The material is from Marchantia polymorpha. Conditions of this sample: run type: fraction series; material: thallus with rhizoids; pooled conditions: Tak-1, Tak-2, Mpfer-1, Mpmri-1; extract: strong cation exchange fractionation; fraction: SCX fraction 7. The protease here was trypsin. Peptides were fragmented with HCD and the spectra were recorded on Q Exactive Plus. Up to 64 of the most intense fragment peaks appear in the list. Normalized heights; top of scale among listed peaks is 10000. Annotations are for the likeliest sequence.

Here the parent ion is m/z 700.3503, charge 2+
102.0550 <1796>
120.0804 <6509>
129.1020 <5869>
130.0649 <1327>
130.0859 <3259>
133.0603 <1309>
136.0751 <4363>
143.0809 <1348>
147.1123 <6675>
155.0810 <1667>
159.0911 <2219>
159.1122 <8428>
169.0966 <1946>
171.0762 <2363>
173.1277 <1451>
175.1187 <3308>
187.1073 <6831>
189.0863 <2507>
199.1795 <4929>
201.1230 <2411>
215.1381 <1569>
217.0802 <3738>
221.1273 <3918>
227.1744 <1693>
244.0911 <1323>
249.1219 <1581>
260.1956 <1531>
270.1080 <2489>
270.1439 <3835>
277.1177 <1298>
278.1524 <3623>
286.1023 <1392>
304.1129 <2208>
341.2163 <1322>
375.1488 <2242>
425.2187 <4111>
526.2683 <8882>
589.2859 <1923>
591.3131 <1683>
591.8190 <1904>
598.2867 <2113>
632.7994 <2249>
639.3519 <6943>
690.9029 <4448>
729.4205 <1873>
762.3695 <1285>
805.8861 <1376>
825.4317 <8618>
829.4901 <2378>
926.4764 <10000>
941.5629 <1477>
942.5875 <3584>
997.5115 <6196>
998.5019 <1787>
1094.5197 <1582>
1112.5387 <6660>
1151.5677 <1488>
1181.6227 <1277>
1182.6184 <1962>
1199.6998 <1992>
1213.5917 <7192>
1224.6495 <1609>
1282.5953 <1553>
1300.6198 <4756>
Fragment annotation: 147.1123 [y1] | 278.1524 [y2] | 425.2187 [y3] | 526.2683 [y4] | 639.3519 [y5] | 825.4317 [y6] | 926.4764 [y7] | 997.5115 [y8] | 1112.5387 [y9] | 1213.5917 [y10] | 1300.6198 [y11] | 187.1073 [b2] | 129.1020 [y1-H2O] | 130.0859 [y1-NH3] | 598.2867 [y10-H2O(2+)] | 169.0966 [b2-H2O] | 270.1439 [b3-H2O] | 159.1122 [a2] | 171.0762 [internal ST-H2O] | 189.0863 [internal ST] | 215.1381 [internal IT] | 217.0802 [internal TD] | 221.1273 [internal TF-CO] | 249.1219 [internal TF] | 286.1023 [internal STD-H2O] | 304.1129 [internal STD] | 375.1488 [internal STDA] | 120.0804 [imm(F)] | 159.0911 [imm(W)]
Possible identities:
1. VSTDATWITFMK - 99%
PTMs: none
Calculated monoisotopic mass: 1398.6853 Da
Cleavages seen: 11 of 11
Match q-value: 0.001
Neutral mass: 1398.686 Da
Termini: one end was not made by the enzyme